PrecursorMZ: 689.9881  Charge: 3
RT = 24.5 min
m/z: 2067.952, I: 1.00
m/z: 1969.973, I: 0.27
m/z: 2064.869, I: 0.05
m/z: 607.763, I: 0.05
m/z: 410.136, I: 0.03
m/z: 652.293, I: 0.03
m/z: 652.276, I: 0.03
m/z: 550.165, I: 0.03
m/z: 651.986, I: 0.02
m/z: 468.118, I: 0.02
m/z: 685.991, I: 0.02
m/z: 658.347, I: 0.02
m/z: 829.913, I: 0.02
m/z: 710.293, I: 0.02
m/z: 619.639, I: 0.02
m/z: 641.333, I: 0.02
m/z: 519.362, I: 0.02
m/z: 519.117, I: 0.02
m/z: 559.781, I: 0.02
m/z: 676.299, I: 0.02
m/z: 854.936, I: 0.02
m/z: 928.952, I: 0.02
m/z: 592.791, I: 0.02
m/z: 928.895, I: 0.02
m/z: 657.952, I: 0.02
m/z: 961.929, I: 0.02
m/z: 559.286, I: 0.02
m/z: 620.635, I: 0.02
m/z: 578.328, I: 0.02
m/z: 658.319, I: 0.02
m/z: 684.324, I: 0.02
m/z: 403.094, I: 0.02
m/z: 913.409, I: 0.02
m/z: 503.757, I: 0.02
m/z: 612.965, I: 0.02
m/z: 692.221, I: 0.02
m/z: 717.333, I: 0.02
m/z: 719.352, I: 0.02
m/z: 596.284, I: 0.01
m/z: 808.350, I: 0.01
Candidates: {"IES[Phospho]PKLERT[Phospho]PNGPNIDK": 0.90}
Mods: phosphorylation on S3 and phosphorylation on T9
Precursor mass error: -0.7 ppm
Cleavages seen: 5 of 16
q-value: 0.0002
Protein: Heat shock protein 105 kDa (HSPH1, Q92598)
Species: Homo sapiens
Neutral mass: 2066.942 Da
Order taken from the database: I1-E2, P4-K5, L6-E7, R8-T9, P10-K17
Peak labels:
m/z: 2067.952, I: 1.00, annotation: precursor
m/z: 1969.973, I: 0.27, annotation: none
m/z: 2064.869, I: 0.05, annotation: none
m/z: 607.763, I: 0.05, annotation: b9^2
m/z: 410.136, I: 0.03, annotation: b3
m/z: 652.293, I: 0.03, annotation: y11-NH3^2
m/z: 652.276, I: 0.03, annotation: none
m/z: 550.165, I: 0.03, annotation: none
m/z: 651.986, I: 0.02, annotation: none
m/z: 468.118, I: 0.02, annotation: none
m/z: 685.991, I: 0.02, annotation: none
m/z: 658.347, I: 0.02, annotation: none
m/z: 829.913, I: 0.02, annotation: y14^2
m/z: 710.293, I: 0.02, annotation: none
m/z: 619.639, I: 0.02, annotation: none
m/z: 641.333, I: 0.02, annotation: none
m/z: 519.362, I: 0.02, annotation: none
m/z: 519.117, I: 0.02, annotation: none
m/z: 559.781, I: 0.02, annotation: none
m/z: 676.299, I: 0.02, annotation: none
m/z: 854.936, I: 0.02, annotation: b15-H3PO4^2
m/z: 928.952, I: 0.02, annotation: y16-H3PO4^2
m/z: 592.791, I: 0.02, annotation: none
m/z: 928.895, I: 0.02, annotation: none
m/z: 657.952, I: 0.02, annotation: none
m/z: 961.929, I: 0.02, annotation: none
m/z: 559.286, I: 0.02, annotation: none
m/z: 620.635, I: 0.02, annotation: none
m/z: 578.328, I: 0.02, annotation: none
m/z: 658.319, I: 0.02, annotation: none
m/z: 684.324, I: 0.02, annotation: precursor-NH3^3
m/z: 403.094, I: 0.02, annotation: none
m/z: 913.409, I: 0.02, annotation: y15^2
m/z: 503.757, I: 0.02, annotation: none
m/z: 612.965, I: 0.02, annotation: none
m/z: 692.221, I: 0.02, annotation: none
m/z: 717.333, I: 0.02, annotation: y12^2
m/z: 719.352, I: 0.02, annotation: none
m/z: 596.284, I: 0.01, annotation: y10^2
m/z: 808.350, I: 0.01, annotation: none

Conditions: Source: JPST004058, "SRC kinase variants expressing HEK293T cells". Sample origin: Homo sapiens. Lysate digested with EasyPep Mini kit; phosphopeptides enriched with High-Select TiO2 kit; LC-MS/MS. Recorded for this sample: strain: HEK293T; material: cell lysate; extract: TiO2 phosphopeptide enrichment. The proteins had been digested by trypsin.